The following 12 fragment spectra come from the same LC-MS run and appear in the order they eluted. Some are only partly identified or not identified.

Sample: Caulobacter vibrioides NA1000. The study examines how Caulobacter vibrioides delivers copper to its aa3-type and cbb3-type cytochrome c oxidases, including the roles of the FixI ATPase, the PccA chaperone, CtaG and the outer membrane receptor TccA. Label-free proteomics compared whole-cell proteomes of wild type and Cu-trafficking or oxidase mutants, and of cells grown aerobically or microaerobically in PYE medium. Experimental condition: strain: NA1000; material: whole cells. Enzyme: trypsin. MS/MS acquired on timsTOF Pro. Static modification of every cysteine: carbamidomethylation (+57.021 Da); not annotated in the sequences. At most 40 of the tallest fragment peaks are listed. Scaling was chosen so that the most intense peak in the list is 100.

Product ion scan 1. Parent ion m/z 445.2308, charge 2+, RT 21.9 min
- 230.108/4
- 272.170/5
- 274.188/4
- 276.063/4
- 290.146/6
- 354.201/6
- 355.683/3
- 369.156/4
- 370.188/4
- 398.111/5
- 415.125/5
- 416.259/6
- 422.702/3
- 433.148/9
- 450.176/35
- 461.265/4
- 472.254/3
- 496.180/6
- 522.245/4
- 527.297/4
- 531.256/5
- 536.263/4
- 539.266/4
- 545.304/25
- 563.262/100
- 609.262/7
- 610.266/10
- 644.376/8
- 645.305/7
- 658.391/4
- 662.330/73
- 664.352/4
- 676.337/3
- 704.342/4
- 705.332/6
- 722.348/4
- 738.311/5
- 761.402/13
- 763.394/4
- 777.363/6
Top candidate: GAVVLCDR 0.99
Monoisotopic mass: 888.4487 Da
Precursor error: -1.9 ppm
Source protein: Thymidylate kinase (tmk, Q9RQJ9)
Residues: 90-97
Fragment assignments:
276.063	internal-CD
290.146	y2
433.148	y3-NH3
450.176	y3
563.262	y4
645.305	y5-NH3
662.330	y5
761.402	y6

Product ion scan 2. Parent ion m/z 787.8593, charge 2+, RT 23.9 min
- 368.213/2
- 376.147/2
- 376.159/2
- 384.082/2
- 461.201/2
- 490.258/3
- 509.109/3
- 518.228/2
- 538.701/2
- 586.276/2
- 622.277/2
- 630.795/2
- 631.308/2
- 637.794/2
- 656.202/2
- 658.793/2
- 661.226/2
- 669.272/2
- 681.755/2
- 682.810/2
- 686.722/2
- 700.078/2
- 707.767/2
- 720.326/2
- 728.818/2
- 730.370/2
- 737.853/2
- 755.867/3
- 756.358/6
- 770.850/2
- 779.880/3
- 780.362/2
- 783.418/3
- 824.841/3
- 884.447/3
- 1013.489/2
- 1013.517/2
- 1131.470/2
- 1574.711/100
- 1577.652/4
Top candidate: M[+15.9949]IDDAETHGVDLSR 0.90
Monoisotopic mass: 1573.7042 Da
Precursor error: -0.1 ppm
Source protein: N-acyl-D-glucosamine 2-epimerase (CCNA_03732, A0A0H3CCZ1)
Residues: 270-283
Fragment assignments:
376.159	b3
490.258	y4
783.418	y7
884.447	y8
1013.489	y9

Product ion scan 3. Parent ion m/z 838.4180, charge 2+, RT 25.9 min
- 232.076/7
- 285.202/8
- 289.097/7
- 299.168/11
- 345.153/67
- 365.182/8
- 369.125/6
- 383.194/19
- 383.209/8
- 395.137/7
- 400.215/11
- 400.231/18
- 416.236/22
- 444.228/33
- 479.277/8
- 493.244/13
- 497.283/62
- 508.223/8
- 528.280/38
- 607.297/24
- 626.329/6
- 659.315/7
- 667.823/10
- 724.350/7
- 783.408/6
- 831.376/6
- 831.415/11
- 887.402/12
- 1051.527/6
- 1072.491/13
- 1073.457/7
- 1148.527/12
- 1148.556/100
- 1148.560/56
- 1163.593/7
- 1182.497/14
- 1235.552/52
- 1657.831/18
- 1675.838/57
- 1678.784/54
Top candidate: QGITQPPGDTAYNVSK 0.60
Fragment assignments:
299.168	b3
383.194	b4-NH3
400.215	b4
528.280	b5
1148.560	y11
1675.838	p

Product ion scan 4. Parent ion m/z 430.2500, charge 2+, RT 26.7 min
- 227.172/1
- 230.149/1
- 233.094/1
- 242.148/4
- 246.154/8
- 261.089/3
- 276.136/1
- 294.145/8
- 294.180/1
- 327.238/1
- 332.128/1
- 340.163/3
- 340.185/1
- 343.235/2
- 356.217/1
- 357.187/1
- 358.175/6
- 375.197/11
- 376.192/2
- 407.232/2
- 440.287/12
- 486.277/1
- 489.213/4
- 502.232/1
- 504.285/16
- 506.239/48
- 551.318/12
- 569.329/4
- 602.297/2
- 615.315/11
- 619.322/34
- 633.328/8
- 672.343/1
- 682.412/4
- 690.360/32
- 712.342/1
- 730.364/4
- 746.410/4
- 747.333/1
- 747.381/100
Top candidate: LLEPIM[+15.9949]K 0.90
Monoisotopic mass: 858.4885 Da
Precursor error: -3.5 ppm
Source protein: Elongation factor G (fusA, B8H414)
Residues: 601-607
Fragment assignments:
227.172	b2
230.149	y2-CH4SO
276.136	y2-H2O
294.145	y2
343.235	y3-CH4SO
356.217	b3
407.232	y3
440.287	y4-CH4SO
504.285	y4
569.329	y5-CH4SO
615.315	y5-H2O
633.328	y5
682.412	y6-CH4SO
746.410	y6
Another precursor seems to contribute: LGALMEAR/2 at m/z 430.74, with b3 242.148, y2 246.154, y3 375.197, b5 486.277, y4 506.239, y5 619.322, y6 690.360, y7 747.381

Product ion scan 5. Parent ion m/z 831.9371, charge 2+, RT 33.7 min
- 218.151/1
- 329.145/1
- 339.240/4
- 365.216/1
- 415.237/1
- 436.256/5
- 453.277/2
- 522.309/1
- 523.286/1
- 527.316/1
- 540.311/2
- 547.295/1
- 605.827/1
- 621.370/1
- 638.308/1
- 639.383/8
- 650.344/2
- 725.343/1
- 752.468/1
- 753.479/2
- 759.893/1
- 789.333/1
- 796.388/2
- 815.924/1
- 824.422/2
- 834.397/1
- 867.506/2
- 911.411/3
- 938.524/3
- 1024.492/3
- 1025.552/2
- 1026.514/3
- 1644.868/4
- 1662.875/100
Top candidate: PKLNSVIDASSDAFAK 0.99
Monoisotopic mass: 1661.8625 Da
Precursor error: -1.7 ppm
Source protein: Methylcrotonyl-CoA carboxylase carboxyl transferase subunit (CCNA_02252, A0A0H3CBL1)
Residues: 2-17
Fragment assignments:
218.151	y2
339.240	b3
365.216	y3
436.256	y4
453.277	b4
522.309	b5-H2O
523.286	b5-NH3
540.311	b5
621.370	b6-H2O
638.308	y6
639.383	b6
725.343	y7
752.468	b7
796.388	y8
867.506	b8
911.411	y9
938.524	b9
1024.492	y10
1025.552	b10
1662.875	p

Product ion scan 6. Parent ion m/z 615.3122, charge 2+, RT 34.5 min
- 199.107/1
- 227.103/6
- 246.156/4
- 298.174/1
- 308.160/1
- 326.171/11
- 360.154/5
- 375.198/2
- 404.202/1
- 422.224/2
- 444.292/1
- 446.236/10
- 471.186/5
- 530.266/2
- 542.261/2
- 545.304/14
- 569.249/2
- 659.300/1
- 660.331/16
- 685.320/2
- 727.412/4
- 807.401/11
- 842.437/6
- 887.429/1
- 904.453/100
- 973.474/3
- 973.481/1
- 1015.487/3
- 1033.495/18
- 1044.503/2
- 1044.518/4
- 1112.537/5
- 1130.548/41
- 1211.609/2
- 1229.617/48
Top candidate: VPEPFDVAEAR 0.99
Monoisotopic mass: 1228.6088 Da
Precursor error: +0.8 ppm
Source protein: beta-N-acetylhexosaminidase (CCNA_02085, A0A0H3C9G9)
Residues: 323-333
Fragment assignments:
199.107	internal-PE-CO
227.103	internal-PE
246.156	y2
298.174	a3
308.160	b3-H2O
326.171	b3
360.154	internal-PFD
375.198	y3
404.202	y7(2+)
446.236	y4
545.304	y5
659.300	internal-PFDVAE
660.331	y6
685.320	b6
807.401	y7
887.429	y8-NH3
904.453	y8
1015.487	y9-H2O
1033.495	y9
1112.537	y10-H2O
1130.548	y10
1229.617	p

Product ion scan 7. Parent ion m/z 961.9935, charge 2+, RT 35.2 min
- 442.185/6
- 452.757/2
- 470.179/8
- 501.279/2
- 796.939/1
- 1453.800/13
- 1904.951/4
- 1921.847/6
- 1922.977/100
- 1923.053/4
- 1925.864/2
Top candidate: MNSHPPLSVQTLNTLDR 0.60
Fragment assignments:
442.185	a4
470.179	b4
1453.800	y13
1922.977	p

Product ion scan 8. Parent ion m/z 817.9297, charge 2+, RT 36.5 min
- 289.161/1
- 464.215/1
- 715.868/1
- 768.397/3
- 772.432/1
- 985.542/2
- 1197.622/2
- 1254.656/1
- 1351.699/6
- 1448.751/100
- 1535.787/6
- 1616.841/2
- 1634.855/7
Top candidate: VSPPGPDGGVDILAAGGR 0.90
Monoisotopic mass: 1633.8424 Da
Precursor error: +1.5 ppm
Source protein: 5-methylcytosine-specific restriction enzyme MRR (CCNA_00658, A0A0H3C4A5)
Residues: 227-244
Fragment assignments:
289.161	y3
464.215	internal-PPGPD
715.868	y16-H2O(2+)
768.397	y17(2+)
772.432	y8
985.542	y11
1197.622	y13
1254.656	y14
1351.699	y15
1448.751	y16
1535.787	y17
1634.855	p

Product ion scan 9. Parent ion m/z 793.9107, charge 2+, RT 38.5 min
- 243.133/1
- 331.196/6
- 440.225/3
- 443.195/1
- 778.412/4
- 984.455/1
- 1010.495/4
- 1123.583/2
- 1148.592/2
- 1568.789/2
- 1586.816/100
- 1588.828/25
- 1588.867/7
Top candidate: RAPDAMAAAEMALIR 0.60
Fragment assignments:
440.225	b4
984.455	b10
1586.816	p
Another precursor seems to contribute: IESMITMGGYGLPSK/2 at m/z 792.39, with b2 243.133, y3 331.196, y8 778.412, y10 1010.495, y11 1123.583

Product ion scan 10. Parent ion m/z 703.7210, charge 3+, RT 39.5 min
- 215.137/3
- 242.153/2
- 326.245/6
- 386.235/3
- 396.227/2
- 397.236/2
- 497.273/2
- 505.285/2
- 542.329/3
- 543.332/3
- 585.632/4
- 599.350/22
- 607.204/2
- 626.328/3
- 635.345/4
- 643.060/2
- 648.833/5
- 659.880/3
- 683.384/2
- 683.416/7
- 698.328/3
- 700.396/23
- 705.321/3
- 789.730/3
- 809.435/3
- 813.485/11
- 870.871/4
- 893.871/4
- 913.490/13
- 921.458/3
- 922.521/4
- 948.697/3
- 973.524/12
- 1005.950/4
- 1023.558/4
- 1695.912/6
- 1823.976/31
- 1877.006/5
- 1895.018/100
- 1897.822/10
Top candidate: TLAGALRPGDALCLTGPLGAGK 0.90
Monoisotopic mass: 2108.1412 Da
Precursor error: -0.0 ppm
Source protein: tRNA threonylcarbamoyladenosine biosynthesis protein TsaE (CCNA_03648, A0A0H3CDN3)
Residues: 18-39
Fragment assignments:
215.137	b2
396.227	b5-H2O
542.329	y6
599.350	y7
648.833	b13(2+)
683.384	y8-NH3
683.416	b7
700.396	y8
813.485	y9
973.524	y10
1023.558	b11
1695.912	y17
1823.976	y19
1877.006	y20-H2O
1895.018	y20

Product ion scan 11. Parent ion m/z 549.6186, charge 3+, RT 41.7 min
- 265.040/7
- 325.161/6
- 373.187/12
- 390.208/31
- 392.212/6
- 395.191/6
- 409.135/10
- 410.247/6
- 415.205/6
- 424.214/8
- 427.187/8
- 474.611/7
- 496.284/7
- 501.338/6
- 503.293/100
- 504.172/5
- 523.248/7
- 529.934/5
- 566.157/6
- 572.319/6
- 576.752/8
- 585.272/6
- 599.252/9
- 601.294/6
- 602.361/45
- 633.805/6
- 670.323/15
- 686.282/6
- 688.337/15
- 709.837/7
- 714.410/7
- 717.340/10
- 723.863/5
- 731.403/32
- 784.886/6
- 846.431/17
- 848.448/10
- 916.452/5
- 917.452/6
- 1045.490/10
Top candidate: TVVGAMELDEVLSQR 0.99
Monoisotopic mass: 1645.8345 Da
Precursor error: -0.3 ppm
Source protein: Protein QmcA (CCNA_03485, A0A0H3CDE5)
Residues: 119-133
Fragment assignments:
373.187	y3-NH3
390.208	y3
415.205	y7-NH3(2+)
503.293	y4
601.294	y10-H2O(2+)
602.361	y5
670.323	b7-H2O
688.337	b7
723.863	y13(2+)
731.403	y6
846.431	y7
916.452	b9
917.452	b9 isotope
1045.490	b10

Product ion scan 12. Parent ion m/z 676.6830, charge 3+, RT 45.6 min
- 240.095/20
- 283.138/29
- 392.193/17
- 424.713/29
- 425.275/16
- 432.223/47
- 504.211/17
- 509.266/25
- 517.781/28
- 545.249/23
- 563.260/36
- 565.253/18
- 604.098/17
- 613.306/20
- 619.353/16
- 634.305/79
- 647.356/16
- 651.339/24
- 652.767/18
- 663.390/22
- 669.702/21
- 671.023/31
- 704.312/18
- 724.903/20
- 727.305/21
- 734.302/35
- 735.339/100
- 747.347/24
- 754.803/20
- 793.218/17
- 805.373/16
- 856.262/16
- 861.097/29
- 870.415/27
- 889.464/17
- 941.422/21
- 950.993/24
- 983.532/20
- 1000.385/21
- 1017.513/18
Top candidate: QAGSAFKPFVFLTAMEAGR 0.90
Monoisotopic mass: 2027.0299 Da
Precursor error: -1.3 ppm
Source protein: Multimodular transpeptidase-transglycosylase PbpX (pbpX, A0A0H3C6C5)
Residues: 363-381
Fragment assignments:
240.095	b3-NH3
424.713	y8(2+)
432.223	y4
545.249	y5-H2O
563.260	y5
634.305	y6
647.356	b12(2+)
724.903	y13-H2O(2+)
735.339	y7